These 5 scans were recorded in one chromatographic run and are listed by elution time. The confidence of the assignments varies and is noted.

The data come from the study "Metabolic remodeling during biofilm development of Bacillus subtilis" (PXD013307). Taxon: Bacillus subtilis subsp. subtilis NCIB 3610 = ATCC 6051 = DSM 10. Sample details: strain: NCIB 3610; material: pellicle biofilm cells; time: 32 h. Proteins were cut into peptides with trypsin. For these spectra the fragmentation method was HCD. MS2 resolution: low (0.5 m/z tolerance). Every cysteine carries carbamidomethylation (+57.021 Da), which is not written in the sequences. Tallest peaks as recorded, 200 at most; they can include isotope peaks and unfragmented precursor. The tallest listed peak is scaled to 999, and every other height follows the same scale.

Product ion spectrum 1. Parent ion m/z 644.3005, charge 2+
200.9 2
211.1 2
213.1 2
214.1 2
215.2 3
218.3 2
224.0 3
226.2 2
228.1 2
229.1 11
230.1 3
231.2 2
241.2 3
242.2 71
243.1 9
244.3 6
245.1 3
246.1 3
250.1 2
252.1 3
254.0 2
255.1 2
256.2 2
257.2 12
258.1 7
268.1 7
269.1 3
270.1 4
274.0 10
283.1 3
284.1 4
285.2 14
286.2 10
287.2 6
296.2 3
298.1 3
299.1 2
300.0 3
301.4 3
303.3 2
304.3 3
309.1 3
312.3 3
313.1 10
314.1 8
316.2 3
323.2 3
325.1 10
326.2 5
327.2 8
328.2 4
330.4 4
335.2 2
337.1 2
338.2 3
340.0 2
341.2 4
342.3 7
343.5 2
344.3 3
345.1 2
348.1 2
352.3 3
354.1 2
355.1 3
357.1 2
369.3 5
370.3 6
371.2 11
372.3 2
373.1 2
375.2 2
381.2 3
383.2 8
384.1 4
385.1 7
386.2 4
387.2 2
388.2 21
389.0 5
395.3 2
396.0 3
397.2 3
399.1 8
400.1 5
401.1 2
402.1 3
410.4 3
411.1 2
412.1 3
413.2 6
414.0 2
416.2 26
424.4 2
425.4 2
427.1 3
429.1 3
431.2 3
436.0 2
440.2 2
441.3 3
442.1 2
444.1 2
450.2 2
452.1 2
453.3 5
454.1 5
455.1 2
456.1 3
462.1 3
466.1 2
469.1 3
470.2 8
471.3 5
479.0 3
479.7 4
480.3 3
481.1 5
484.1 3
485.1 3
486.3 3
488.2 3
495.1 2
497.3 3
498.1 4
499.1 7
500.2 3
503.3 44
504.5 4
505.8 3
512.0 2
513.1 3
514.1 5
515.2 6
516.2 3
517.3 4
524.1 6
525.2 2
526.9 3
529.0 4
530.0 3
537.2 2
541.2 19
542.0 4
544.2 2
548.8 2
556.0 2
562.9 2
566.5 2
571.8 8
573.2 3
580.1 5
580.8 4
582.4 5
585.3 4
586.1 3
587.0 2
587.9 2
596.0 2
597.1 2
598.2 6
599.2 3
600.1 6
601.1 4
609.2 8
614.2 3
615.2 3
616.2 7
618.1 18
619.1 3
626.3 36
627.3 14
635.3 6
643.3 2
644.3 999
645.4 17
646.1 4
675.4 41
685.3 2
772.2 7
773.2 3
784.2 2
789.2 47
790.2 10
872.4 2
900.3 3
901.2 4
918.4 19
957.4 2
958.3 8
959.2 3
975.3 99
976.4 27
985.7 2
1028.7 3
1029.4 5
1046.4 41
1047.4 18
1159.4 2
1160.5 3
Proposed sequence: GALAGENGN[Deamidated]DNVR (good)
Modifications: deamidation on N9; Calculated monoisotopic mass: 1286.5851 Da; Share of listed intensity explained: 24%; Precursor neutral mass: 1286.586 Da; Order not shown by the fragments: G1-L3, V12-R13
Labelled peaks: 274.0: y2, 388.2: y3, 503.3: y4, 618.1: y5, 675.4: y6, 789.2: y7, 918.4: y8, 975.3: y9, 1046.4: y10, 242.2: b3, 313.1: b4, 257.2: y2-NH3, 371.2: y3-NH3, 957.4: y9-H2O, 958.3: y9-NH3, 214.1: a3, 285.2: a4, 372.3: y3-NH3 isotope, 389.0: y3 isotope, 619.1: y5 isotope, 790.2: y7 isotope, 959.2: y9-NH3 isotope, 976.4: y9 isotope, 1047.4: y10 isotope

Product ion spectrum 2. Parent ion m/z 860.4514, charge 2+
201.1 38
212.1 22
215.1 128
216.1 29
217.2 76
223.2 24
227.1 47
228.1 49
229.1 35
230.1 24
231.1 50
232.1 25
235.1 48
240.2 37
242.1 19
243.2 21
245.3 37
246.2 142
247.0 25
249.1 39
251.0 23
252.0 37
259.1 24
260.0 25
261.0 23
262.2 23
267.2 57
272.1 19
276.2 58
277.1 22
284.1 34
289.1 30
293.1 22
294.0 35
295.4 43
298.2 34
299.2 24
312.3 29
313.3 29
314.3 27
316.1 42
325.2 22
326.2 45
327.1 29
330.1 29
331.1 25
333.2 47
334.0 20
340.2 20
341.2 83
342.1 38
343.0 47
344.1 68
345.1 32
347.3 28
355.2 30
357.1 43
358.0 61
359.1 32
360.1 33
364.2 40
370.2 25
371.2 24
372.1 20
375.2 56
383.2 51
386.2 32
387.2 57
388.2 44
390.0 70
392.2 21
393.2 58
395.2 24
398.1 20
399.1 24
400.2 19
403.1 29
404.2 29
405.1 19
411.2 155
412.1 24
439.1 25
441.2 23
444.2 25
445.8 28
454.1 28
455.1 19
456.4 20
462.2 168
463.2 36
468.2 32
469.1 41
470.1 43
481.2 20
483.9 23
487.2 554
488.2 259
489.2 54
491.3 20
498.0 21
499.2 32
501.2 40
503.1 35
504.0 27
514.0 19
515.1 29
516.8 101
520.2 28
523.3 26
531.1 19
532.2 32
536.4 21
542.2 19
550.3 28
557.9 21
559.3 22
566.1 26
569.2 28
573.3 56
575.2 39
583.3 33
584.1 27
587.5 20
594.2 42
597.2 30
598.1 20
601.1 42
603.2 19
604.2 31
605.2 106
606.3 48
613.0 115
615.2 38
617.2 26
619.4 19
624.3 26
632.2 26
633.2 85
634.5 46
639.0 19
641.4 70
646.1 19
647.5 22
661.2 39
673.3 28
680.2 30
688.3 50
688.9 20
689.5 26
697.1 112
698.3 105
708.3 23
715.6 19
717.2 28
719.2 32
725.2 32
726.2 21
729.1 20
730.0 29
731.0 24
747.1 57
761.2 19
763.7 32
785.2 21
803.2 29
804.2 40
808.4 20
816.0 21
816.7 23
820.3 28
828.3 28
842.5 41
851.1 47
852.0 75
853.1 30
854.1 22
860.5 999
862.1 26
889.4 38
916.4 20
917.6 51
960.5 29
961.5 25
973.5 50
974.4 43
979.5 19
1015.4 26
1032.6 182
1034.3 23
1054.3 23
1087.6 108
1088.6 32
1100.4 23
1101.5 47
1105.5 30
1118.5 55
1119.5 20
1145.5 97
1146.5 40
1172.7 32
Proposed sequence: LDD[Dehydrated]IGHNGLDLISEVK (fair) or LD[Dehydrated]DIGHNGLDLISEVK (speculative)
The fragments leave the site open.
Precursor neutral mass: 1718.888 Da
Labelled peaks for the leading candidate: 246.2: y2, 375.2: y3, 462.2: y4, 575.2: y5, 688.3: y6, 973.5: y9, 487.2: y9++, 1087.6: y10, 613.0: y11++, 641.4: y12++, 326.2: b3, 633.2: b6, 1032.6: b10, 1145.5: b11, 228.1: y2-H2O, 1015.4: b10-NH3, 201.1: a2, 411.2: a4, 468.2: a5, 605.2: a6, 463.2: y4 isotope, 1088.6: y10 isotope, 1146.5: b11 isotope

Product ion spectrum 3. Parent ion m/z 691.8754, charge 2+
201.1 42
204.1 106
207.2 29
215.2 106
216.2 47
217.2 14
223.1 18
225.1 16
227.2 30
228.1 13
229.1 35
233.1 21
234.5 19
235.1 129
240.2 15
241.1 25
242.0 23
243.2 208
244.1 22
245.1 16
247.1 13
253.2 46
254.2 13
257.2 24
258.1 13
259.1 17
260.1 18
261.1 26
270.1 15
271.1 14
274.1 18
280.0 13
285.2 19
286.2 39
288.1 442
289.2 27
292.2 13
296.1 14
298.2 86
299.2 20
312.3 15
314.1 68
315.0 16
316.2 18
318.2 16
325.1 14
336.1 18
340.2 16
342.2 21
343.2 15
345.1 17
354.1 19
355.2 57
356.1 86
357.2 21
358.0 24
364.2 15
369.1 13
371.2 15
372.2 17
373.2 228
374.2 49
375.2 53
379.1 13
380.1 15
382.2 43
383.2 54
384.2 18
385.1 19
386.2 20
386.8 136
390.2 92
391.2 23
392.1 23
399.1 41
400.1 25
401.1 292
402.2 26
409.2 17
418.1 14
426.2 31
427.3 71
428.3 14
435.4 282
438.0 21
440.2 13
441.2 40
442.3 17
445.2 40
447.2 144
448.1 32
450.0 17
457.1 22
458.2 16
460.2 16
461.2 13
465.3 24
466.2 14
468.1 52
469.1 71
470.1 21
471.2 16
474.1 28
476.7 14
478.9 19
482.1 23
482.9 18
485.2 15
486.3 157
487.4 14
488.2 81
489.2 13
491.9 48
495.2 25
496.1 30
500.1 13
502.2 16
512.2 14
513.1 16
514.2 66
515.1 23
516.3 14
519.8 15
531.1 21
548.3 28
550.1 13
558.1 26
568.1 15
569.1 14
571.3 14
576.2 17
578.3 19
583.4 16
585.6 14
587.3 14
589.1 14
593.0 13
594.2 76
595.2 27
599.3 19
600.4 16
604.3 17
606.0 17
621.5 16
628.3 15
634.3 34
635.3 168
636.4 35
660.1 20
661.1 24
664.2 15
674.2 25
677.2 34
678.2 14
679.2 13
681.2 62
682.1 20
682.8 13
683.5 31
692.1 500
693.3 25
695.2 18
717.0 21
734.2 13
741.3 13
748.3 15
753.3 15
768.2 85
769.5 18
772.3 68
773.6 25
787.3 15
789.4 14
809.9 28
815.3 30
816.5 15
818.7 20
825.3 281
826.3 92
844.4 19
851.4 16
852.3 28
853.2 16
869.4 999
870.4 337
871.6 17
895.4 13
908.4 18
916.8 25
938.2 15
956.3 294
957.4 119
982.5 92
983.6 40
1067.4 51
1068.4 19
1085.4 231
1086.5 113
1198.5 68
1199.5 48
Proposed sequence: N[Deamidated]GDLLPHFITVR (firm)
Modifications: deamidation on N1; Calculated monoisotopic mass: 1381.7354 Da; Share of listed intensity explained: 37%; Precursor neutral mass: 1381.736 Da; Order not shown by the fragments: N1-D3, T10-R12
Labelled peaks: 375.2: y3, 488.2: y4, 635.3: y5, 772.3: y6, 386.8: y6++, 869.4: y7, 435.4: y7++, 982.5: y8, 288.1: b3, 401.1: b4, 514.2: b5, 496.1: b5-H2O, 594.2: b6-NH3, 373.2: a4, 486.3: a5, 402.2: b4 isotope, 489.2: y4 isotope, 515.1: b5 isotope, 595.2: b6-NH3 isotope, 636.4: y5 isotope, 870.4: y7 isotope, 983.6: y8 isotope

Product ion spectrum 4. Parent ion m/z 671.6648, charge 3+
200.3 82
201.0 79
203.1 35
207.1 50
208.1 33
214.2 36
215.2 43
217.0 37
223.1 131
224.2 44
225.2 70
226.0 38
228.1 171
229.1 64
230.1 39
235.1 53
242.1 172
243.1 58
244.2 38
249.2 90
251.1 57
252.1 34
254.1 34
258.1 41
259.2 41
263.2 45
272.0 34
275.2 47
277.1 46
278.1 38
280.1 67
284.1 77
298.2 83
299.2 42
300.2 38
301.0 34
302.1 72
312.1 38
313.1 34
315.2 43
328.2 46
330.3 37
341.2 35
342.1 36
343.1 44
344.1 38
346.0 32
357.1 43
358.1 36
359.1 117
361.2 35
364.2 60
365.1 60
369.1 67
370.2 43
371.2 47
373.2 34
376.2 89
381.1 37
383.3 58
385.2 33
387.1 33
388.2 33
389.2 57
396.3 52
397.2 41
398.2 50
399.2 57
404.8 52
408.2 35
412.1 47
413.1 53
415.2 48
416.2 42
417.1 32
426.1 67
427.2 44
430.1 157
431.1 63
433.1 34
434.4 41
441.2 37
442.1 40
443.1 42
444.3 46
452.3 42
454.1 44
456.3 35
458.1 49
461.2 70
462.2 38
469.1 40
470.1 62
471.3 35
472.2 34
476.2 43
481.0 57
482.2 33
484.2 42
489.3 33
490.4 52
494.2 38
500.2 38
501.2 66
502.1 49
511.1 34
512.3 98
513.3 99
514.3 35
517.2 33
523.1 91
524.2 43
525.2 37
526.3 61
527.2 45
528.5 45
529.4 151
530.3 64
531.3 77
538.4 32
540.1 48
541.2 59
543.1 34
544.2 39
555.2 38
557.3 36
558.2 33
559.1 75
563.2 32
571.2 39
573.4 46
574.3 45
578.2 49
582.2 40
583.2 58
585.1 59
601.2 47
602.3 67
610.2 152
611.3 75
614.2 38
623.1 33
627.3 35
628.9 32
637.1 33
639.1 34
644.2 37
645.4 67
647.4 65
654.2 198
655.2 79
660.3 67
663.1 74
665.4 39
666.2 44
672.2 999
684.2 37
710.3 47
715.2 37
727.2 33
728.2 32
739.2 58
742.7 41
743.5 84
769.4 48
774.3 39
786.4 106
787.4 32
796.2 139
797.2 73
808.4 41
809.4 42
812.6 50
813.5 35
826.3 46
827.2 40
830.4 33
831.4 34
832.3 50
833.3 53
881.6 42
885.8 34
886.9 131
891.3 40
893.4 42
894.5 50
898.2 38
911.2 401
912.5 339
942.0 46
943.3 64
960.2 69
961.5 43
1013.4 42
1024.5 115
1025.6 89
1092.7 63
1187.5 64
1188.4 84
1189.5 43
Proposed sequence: NIMAVPTVYLN[Deamidated]GESFGSGR (good)
Modifications: deamidation on N11; Calculated monoisotopic mass: 2011.9673 Da; Share of listed intensity explained: 17%; Precursor neutral mass: 2011.973 Da; Order not shown by the fragments: N1-I2, M3-A4, P6-V8, G16-R19
Labelled peaks: 376.2: y4, 523.1: y5, 610.2: y6, 739.2: y7, 796.2: y8, 911.2: y9, 456.3: y9++, 1024.5: y10, 1187.5: y11, 228.1: b2, 430.1: b4, 529.4: b5, 826.3: b8, 359.1: b3 or y4-NH3, 431.1: b4 isotope, 530.3: b5 isotope, 611.3: y6 isotope, 797.2: y8 isotope, 1025.6: y10 isotope

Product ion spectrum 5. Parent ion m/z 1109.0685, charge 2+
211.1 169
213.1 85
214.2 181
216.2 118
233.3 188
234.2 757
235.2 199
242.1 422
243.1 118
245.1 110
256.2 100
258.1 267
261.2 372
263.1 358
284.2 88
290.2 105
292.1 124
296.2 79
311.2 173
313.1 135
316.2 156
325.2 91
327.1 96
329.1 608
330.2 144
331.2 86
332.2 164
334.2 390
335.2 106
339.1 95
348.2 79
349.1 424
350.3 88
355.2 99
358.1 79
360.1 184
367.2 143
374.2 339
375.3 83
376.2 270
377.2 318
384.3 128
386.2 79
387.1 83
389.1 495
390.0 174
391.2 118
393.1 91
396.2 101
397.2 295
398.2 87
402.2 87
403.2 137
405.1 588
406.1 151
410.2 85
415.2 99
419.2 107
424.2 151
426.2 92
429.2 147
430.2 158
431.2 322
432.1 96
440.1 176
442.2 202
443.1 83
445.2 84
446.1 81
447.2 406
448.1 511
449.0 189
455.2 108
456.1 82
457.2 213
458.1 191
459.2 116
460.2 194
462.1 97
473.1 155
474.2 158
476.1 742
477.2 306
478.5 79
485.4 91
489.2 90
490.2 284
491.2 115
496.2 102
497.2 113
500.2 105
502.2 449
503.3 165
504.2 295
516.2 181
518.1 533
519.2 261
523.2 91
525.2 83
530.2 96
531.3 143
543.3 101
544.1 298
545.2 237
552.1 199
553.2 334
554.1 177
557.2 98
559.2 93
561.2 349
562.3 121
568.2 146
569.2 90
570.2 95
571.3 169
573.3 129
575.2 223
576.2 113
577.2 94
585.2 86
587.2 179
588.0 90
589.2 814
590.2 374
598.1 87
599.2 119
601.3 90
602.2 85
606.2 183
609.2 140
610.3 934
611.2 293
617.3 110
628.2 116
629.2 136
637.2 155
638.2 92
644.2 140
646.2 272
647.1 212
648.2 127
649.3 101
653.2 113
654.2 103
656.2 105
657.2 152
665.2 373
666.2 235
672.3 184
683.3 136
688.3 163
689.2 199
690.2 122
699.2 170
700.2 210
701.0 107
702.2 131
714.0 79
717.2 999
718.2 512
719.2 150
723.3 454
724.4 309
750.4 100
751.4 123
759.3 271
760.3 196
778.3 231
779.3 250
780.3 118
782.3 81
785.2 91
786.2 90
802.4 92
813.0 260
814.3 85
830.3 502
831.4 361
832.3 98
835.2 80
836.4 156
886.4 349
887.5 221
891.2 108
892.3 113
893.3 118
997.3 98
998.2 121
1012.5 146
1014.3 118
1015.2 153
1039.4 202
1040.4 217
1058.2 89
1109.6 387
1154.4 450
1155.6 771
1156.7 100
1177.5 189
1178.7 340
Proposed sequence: AAADFLQIPLYQYLGGFN[Deamidated]SK (good)
Modifications: deamidation on N18; Calculated monoisotopic mass: 2216.1154 Da; Share of listed intensity explained: 23%; Precursor neutral mass: 2216.122 Da; Order not shown by the fragments: A1-D4, P9-L10, S19-K20
Labelled peaks: 234.2: y2, 349.1: y3, 496.2: y4, 553.2: y5, 610.3: y6, 723.3: y7, 886.4: y8, 1014.3: y9, 1177.5: y10, 329.1: b4, 476.1: b5, 589.2: b6, 717.2: b7, 830.3: b8, 571.3: b6-H2O, 802.4: a8, 477.2: b5 isotope, 590.2: b6 isotope, 611.2: y6 isotope, 718.2: b7 isotope, 887.5: y8 isotope